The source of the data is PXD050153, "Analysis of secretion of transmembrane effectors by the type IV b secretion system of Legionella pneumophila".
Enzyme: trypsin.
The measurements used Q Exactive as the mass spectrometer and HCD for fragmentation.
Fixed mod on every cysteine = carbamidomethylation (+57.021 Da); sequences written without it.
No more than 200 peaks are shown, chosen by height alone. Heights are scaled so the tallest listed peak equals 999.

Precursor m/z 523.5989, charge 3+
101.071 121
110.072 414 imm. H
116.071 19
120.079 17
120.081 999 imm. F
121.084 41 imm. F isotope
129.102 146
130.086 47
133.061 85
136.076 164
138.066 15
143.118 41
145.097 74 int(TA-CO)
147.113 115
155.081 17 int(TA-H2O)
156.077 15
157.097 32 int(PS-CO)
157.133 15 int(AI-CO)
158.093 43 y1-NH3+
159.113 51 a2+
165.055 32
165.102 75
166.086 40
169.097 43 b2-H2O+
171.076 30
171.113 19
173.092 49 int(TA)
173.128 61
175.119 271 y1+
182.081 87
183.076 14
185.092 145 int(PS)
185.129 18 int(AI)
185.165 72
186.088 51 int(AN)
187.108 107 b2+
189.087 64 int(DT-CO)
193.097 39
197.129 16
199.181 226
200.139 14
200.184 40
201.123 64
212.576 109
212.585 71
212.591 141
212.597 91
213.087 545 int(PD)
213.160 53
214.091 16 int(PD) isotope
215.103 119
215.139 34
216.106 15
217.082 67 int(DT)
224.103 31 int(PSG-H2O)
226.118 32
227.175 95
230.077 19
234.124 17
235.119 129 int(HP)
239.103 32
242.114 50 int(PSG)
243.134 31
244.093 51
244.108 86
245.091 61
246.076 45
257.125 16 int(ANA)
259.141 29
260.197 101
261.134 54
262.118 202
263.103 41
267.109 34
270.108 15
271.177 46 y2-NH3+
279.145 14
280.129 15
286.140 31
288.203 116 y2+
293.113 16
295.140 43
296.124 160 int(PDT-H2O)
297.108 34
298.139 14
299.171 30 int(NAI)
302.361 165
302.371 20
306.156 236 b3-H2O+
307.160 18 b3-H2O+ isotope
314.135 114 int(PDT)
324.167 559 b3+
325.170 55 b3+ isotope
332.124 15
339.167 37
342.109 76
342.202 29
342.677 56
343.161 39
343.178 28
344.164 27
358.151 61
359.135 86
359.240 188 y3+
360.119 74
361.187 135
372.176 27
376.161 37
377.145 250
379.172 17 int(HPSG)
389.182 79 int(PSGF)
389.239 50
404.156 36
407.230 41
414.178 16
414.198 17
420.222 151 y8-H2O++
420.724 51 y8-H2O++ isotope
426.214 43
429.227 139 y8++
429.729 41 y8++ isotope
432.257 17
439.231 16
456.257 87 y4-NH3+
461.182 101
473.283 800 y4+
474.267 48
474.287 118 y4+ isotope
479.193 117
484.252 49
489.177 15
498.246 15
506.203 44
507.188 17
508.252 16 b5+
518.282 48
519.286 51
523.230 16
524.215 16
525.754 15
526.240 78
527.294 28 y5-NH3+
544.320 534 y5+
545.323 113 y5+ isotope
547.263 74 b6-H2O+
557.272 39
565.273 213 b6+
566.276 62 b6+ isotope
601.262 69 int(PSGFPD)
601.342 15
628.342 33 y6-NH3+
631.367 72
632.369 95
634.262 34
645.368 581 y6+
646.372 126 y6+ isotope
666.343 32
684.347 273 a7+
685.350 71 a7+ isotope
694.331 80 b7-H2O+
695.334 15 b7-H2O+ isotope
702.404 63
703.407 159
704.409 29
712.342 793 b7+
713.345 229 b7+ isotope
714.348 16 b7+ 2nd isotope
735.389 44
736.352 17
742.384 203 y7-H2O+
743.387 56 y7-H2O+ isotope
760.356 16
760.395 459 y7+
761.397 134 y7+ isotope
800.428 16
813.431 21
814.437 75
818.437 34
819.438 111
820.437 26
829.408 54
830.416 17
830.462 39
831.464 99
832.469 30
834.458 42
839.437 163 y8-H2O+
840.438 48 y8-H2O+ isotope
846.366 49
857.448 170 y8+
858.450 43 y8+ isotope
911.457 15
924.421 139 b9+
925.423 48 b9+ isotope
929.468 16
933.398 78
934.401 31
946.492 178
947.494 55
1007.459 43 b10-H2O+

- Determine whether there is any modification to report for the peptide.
  No reportable modification.

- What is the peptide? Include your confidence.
  SVHPSGFPDTANAIR - 99%

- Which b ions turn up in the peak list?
  b2, b3, b5, b6, b7 and b9.